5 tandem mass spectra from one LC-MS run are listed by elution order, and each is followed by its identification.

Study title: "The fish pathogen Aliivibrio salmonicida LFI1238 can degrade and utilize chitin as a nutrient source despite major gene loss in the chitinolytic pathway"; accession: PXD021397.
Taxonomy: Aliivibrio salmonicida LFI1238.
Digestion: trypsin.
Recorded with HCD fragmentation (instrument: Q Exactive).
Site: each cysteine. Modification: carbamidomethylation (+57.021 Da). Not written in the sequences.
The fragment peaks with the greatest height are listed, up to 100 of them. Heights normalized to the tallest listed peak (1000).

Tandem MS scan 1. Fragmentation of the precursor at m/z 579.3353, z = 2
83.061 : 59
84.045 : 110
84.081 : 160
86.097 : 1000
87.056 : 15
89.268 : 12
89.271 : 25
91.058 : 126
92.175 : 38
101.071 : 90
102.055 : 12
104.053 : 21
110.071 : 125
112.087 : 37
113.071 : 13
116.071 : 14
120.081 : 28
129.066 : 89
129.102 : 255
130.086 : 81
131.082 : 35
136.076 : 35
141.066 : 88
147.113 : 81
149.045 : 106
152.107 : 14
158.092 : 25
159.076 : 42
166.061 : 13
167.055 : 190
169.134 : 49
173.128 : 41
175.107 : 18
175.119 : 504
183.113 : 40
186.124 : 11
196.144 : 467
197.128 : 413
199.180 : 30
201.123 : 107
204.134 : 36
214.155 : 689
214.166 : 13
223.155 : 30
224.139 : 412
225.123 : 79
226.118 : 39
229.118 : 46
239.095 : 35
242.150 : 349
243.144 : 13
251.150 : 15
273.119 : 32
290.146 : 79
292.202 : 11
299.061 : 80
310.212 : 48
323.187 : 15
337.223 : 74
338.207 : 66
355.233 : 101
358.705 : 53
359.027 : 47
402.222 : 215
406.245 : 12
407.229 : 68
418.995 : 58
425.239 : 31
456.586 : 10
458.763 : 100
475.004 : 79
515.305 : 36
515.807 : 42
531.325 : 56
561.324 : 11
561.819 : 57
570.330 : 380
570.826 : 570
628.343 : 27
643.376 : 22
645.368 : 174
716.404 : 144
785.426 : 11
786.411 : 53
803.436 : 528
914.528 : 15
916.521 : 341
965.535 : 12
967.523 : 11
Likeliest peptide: QLISANKLDR
Assignment confidence: firm
Modifications: none
Bonds covered: 8 of 9
Residues whose order the peaks leave open: K7-L8
Matched peaks:
- Q-17 immonium, 84.045
- K-17 immonium, 84.081
- L/I immonium, 86.097
- N immonium, 87.056
- a1, 101.071
- R-17 immonium, 112.087
- int SA-28, 131.082
- int SA-18, 141.066
- y1-17, 158.092
- int SA, 159.076
- int IS-28, 173.128
- y1, 175.119
- int IS-18, 183.113
- int IS, 201.123
- a2, 214.155
- b2-18, 224.139
- b2-17, 225.123
- int LD, 229.118
- b2, 242.150
- int NK, 243.144
- y2-17, 273.119
- y2, 290.146
- y5(2+), 323.187
- b3-18, 337.223
- b3-17, 338.207
- b3, 355.233
- y6(2+), 358.705
- y7(2+), 402.222
- b4-17, 425.239
- y8(2+), 458.763
- y9(2+), 515.305
- y9(2+) isotope, 515.807
- y4, 531.325
- p-18(2+), 570.330
- p-17(2+), 570.826
- y5-17, 628.343
- y5, 645.368
- y6, 716.404
- y7-18, 785.426
- y7-17, 786.411
- y7, 803.436
- y8, 916.521
- b9-18, 965.535

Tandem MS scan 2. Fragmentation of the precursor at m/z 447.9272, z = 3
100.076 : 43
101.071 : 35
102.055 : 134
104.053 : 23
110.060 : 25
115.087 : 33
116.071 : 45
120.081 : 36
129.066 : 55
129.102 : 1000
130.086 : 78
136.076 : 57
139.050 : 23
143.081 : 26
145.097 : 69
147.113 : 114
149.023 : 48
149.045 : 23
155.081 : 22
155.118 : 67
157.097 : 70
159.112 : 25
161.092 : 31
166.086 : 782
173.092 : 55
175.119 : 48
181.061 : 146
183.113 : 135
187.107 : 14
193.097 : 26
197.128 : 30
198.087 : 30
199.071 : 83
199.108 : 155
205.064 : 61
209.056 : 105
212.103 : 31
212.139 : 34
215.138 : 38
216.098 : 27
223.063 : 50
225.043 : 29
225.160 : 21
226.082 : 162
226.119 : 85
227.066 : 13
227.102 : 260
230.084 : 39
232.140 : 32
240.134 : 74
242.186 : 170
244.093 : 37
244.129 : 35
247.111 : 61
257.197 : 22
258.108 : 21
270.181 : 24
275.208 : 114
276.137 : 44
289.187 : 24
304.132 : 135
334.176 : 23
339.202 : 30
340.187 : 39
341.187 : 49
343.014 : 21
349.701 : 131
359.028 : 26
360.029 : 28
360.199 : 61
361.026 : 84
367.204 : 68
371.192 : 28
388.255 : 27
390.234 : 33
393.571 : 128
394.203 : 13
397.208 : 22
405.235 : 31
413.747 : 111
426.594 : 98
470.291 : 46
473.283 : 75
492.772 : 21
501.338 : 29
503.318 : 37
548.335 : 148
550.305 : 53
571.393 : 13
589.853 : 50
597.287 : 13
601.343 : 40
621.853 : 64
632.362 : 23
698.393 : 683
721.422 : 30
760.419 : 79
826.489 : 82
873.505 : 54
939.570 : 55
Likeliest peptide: VM[Oxidation]GVLKPQIQGR
Assignment confidence: firm
Modifications: oxidation on M2
Bonds covered: 11 of 11
Residues whose order the peaks leave open: none
Matched peaks:
- Q immonium, 101.071
- M immonium, 104.053
- y1, 175.119
- b2-64, 183.113
- y2, 232.140
- b3-64, 240.134
- b2, 247.111
- int GVL, 270.181
- a3, 276.137
- b3, 304.132
- b4-64, 339.202
- y6-17(2+), 341.187
- y6(2+), 349.701
- y3, 360.199
- y7-17(2+), 405.235
- y7(2+), 413.747
- p-64(3+), 426.594
- y8(2+), 470.291
- y4, 473.283
- y10(2+), 548.335
- y11-64(2+), 589.853
- y5, 601.343
- y11(2+), 621.853
- y6, 698.393
- y7, 826.489
- y8, 939.570
Likely interfering peptide: ENPEIGAELDKK [z=3] - y1 147.113, b2 244.093, y2 275.208, y3 390.234, y4 503.318, y5 632.362, y7 760.419, y8 873.505

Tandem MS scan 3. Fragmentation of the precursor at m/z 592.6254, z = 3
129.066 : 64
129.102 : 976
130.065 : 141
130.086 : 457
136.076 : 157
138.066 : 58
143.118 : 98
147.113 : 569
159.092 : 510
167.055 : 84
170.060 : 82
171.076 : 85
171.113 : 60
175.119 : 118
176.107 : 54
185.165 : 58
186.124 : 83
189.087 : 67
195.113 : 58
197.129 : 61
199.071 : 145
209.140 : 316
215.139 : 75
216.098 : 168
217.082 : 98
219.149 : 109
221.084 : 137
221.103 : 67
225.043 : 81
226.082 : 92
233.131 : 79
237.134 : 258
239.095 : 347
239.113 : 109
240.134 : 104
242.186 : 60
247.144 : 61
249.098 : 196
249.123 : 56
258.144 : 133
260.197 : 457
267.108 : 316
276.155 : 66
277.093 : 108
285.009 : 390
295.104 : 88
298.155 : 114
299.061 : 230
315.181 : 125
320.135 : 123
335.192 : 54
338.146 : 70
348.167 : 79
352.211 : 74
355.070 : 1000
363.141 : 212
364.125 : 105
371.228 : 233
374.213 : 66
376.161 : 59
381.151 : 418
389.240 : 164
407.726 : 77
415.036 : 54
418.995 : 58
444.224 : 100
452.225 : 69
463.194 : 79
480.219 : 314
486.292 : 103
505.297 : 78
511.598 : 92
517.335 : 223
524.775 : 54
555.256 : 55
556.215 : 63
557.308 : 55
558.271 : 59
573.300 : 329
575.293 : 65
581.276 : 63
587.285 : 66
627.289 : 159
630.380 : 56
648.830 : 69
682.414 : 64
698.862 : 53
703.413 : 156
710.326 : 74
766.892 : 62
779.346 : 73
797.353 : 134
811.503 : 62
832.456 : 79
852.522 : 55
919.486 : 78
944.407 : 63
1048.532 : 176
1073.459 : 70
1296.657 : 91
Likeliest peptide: [Acetyl]-NVHSFHKDSFMKEK
Assignment confidence: good
Modifications: acetylation on the N-terminus
Bonds covered: 4 of 13
Residues whose order the peaks leave open: N1-S4, H6-K12
Matched peaks:
- a1, 129.066
- y1-18, 129.102
- y1-17, 130.086
- y1, 147.113
- y2-18, 258.144
- y2, 276.155
- b3-17, 376.161
- a4, 452.225
- b4-17, 463.194
- b4, 480.219
- y9(2+), 575.293
- b5, 627.289
- y10(2+), 648.830
- y10, 1296.657
Likely interfering peptide: GKFVAPVPIEK [z=2] - b2 186.124, y3 389.240, y4 486.292, y6 682.414, y8 852.522

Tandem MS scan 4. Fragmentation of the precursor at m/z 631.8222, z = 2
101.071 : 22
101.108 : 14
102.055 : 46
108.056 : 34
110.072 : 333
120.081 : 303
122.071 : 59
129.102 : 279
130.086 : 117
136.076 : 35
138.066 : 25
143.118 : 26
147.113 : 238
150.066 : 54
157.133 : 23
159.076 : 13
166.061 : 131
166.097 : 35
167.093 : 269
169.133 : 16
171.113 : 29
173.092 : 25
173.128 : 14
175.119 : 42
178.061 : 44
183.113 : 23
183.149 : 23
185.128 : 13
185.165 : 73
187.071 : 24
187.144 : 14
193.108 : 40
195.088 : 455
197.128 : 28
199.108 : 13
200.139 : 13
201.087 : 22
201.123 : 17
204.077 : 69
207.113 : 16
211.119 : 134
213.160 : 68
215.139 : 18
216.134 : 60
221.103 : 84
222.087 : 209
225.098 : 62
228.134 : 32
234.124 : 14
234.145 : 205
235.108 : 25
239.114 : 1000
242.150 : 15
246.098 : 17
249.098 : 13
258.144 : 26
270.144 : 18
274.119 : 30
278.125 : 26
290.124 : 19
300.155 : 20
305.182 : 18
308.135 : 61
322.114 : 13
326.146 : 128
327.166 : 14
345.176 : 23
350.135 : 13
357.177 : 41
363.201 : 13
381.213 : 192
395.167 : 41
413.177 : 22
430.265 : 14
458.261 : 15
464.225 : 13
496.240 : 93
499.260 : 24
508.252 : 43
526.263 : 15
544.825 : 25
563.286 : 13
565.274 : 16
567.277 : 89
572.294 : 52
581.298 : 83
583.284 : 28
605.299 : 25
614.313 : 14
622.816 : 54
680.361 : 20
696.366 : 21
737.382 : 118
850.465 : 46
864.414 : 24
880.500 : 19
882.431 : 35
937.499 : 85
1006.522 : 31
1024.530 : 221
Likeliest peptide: THSSLGLADFSK
Assignment confidence: firm
Modifications: none
Bonds covered: 11 of 11
Residues whose order the peaks leave open: none
Matched peaks:
- K immonium, 101.108
- H immonium, 110.072
- F immonium, 120.081
- y1-18, 129.102
- y1-17, 130.086
- int LG-28, 143.118
- y1, 147.113
- int LA-28, 157.133
- int AD-28, 159.076
- int LG, 171.113
- int SL-28, 173.128
- int SL-18, 183.113
- int LA, 185.128
- int AD, 187.071
- int SL, 201.123
- int FS-28, 207.113
- a2, 211.119
- y2-18, 216.134
- b2-18, 221.103
- int HS, 225.098
- y2, 234.145
- int FS, 235.108
- b2, 239.114
- int GLA, 242.150
- int SLG, 258.144
- int LAD, 300.155
- b3-18, 308.135
- b3, 326.146
- int SSLG, 345.176
- int DFS, 350.135
- int GLAD, 357.177
- y3-18, 363.201
- y3, 381.213
- b4-18, 395.167
- b4, 413.177
- y4, 496.240
- b5-18, 508.252
- b5, 526.263
- b6-18, 565.274
- y5, 567.277
- y11-18(2+), 572.294
- y11(2+), 581.298
- b6, 583.284
- p-18(2+), 622.816
- y6, 680.361
- b7, 696.366
- y7, 737.382
- y8, 850.465
- b9-18, 864.414
- b9, 882.431
- y9, 937.499
- y10-18, 1006.522
- y10, 1024.530

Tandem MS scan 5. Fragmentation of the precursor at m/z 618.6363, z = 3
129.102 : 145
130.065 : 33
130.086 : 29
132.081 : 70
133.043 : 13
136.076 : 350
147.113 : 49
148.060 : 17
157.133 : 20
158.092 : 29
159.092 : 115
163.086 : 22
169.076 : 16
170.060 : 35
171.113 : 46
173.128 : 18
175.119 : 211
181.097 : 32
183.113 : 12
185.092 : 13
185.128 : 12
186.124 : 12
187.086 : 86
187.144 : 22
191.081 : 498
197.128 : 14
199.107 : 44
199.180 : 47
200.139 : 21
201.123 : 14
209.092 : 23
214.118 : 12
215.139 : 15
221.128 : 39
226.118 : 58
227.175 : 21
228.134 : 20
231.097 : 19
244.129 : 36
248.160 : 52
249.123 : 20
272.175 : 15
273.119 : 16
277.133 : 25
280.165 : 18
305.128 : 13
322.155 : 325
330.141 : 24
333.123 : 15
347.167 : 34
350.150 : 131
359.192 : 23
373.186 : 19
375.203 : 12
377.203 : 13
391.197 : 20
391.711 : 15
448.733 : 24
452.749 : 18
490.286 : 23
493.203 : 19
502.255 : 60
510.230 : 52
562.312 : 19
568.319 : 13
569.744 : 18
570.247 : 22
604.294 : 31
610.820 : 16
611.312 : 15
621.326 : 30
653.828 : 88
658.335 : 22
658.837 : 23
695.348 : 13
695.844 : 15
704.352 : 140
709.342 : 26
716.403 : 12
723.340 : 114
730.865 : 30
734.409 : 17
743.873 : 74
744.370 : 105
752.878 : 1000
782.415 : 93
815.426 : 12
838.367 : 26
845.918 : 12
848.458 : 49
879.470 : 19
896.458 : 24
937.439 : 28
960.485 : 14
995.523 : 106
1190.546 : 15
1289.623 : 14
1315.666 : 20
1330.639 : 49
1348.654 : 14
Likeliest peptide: YWPTVNRVDNVYGDR
Assignment confidence: firm
Modifications: none
Bonds covered: 11 of 14
Residues whose order the peaks leave open: N6-R7, N10-V11, G13-D14
Matched peaks:
- Y immonium, 136.076
- y1-17, 158.092
- W immonium, 159.092
- int PT-28, 171.113
- int TV-28, 173.128
- y1, 175.119
- int PT-18, 181.097
- int TV-18, 183.113
- int VN-28, 186.124
- int PT, 199.107
- int TV, 201.123
- int VN, 214.118
- y2-17, 273.119
- a2, 322.155
- y3-17, 330.141
- y3, 347.167
- b2, 350.150
- y4-17, 493.203
- y13(3+), 502.255
- y4, 510.230
- int PTVNR, 568.319
- y10(2+), 604.294
- y11(2+), 653.828
- y12-18(2+), 695.348
- y12-17(2+), 695.844
- y12(2+), 704.352
- y6, 723.340
- y13-18(2+), 743.873
- y13-17(2+), 744.370
- y13(2+), 752.878
- y7, 838.367
- y14(2+), 845.918
- y8, 937.439
- y10-17, 1190.546
- y11-17, 1289.623